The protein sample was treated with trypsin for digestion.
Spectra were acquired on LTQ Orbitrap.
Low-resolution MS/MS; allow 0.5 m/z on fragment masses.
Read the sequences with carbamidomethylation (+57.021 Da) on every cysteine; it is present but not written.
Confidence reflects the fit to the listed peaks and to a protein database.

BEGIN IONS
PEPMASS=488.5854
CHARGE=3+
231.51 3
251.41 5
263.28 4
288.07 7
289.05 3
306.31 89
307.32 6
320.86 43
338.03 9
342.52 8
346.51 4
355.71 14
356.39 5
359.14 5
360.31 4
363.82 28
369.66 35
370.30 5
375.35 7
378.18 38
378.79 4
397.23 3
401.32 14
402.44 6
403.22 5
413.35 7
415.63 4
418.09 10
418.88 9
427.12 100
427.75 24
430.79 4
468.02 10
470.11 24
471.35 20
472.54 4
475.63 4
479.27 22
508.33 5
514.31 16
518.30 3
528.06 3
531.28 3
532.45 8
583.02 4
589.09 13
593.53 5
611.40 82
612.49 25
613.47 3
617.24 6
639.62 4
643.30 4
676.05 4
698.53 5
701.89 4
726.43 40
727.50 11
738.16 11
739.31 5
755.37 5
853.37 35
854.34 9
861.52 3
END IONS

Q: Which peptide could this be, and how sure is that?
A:
1) GRM[Oxidation]S[Phospho]PLDPLLLR | 0.99

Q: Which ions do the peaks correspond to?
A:
| m/z | ion |
|---|---|
| 427.12 | b7²⁺ |
| 306.31 | y5²⁺ |
| 611.40 | y5 |
| 320.86 | b6-H3PO4²⁺ |
| 726.43 | y6 |
| 378.18 | b7-H3PO4²⁺ |
| 853.37 | b7 |
| 369.66 | b6²⁺ |
| 363.82 | y6²⁺ |
| 612.49 | y5 isotope |
| 514.31 | y4 |
| 401.32 | y3 |
| 589.09 | b10²⁺ |
| 738.16 | b6 |
| 727.50 | y6 isotope |
| 418.09 | b7-H2O²⁺ |
| 854.34 | b7 isotope |
| 755.37 | b7-H3PO4 |
| 739.31 | b6 isotope |
| 475.63 | b8²⁺ |
| 528.06 | b4 |